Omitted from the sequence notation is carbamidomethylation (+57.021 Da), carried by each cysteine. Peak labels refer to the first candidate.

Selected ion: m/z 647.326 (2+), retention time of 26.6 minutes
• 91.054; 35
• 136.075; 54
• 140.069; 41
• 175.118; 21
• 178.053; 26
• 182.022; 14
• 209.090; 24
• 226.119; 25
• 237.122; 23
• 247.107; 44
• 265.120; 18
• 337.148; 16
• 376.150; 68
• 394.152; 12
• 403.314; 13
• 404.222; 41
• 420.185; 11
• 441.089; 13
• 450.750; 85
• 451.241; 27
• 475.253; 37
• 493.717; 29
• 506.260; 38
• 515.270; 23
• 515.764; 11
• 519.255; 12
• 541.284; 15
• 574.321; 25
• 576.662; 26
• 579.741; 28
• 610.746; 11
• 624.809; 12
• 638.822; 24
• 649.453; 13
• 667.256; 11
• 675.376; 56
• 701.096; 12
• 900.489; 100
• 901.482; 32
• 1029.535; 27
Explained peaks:
175.118	y(1) +R
404.222	y(3) +TQ
475.253	y(4) +A
574.321	y(5) +V
675.376	y(6) +T
900.489	y(8) +PQ
450.750	y(8)(2+)
1029.535	y(9) +E
515.270	y(9)(2+)
265.120	b(2) +YT
506.260	y(9)-H2O(2+)
247.107	b(2)-H2O
376.150	b(3)-H2O
237.122	a(2)
638.822	prec-NH3(2+)
226.119	internal PQ
136.075	Imm-Y
Top candidate: YTEPQTVATQR
Confidence: very strong, 99%
Modified residues: none; Intensity explained: 61%; Bonds covered: 7 of 10; Protein's organism: Haloferax mediterranei; Order not fixed by the main ion series: Y1-T2, P4-Q5, T9-Q10

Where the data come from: The biological material was derived from Haloferax mediterranei ATCC 33500. Conditions of this sample: strain: R-4 (ATCC 33500); material: membrane fraction (detergent micelles); genotype: wild type; treatment: anaerobic with 50 mM nitrate (denitrifying); time: 6 days anaerobic incubation; medium: 20% salt water with 0.5% yeast extract; extract: Triton X-100 solubilised membrane proteins; method: reversed-phase peptide LC, positive ESI QTOF, Auto MS/MS. Cleavage enzyme: trypsin. Fragmentation | CID.